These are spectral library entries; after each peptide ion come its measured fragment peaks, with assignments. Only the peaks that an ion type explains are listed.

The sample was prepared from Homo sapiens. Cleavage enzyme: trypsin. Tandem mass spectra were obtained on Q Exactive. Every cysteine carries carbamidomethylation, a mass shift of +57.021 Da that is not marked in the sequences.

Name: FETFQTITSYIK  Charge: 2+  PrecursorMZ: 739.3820
101.072	9	immonium Q
102.056	6	immonium E
120.081	100	immonium F
129.103	18	y1-H2O
130.087	6	y1-NH3
136.076	24	immonium Y
147.113	9	y1
215.140	7	int TI
249.123	48	a2
260.197	8	y2
277.118	48	b2
360.158	6	b3-H2O
378.166	19	b3
611.337	17	y5
724.423	7	y6
825.465	16	y7
953.521	16	y8
1201.653	6	y10
Probability: 0.99